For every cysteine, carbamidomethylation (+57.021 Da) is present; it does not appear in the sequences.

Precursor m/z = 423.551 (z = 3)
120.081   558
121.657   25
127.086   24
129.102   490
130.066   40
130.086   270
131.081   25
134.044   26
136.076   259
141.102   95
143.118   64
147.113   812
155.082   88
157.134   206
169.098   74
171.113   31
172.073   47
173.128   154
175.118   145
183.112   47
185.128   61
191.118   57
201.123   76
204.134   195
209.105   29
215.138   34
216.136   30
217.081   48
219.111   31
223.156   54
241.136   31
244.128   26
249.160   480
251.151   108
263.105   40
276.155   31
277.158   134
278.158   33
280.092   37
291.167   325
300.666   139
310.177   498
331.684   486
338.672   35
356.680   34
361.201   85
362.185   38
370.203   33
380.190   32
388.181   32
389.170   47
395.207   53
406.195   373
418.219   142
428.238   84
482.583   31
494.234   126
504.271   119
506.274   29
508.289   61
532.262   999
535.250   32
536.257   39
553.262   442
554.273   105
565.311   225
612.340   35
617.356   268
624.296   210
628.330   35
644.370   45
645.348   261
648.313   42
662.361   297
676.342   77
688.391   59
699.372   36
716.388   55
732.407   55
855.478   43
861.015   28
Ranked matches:
* RGFGNIAFDSGK - 0.99
Modifications: none
Chemical formula: C56H85N17O17
Calculated monoisotopic mass: 1267.6309 Da
Matched intensity: 55%
Bonds covered: 9 of 11
Neutral mass: 1267.631 Da
Ion assignments:
532.262	b5
147.113	y1
120.081	immonium F
129.102	y1-H2O
553.262	y5
406.195	y4
291.167	y3
130.086	y1-NH3
617.356	a6
645.348	b6
624.296	y6
157.134	internal IA-CO
204.134	y2
418.219	b4
504.271	a5
361.201	b3
185.128	internal IA
688.391	a7
191.118	internal AF-CO
716.388	b7
172.073	internal GN
389.170	y4-NH3
535.250	y5-H2O
388.181	y4-H2O
219.111	internal AF

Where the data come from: Biological source: Dicentrarchus labrax. Sample details: material: blood serum. Peptides were produced with trypsin as the protease. The spectra were recorded on Orbitrap Exploris 480.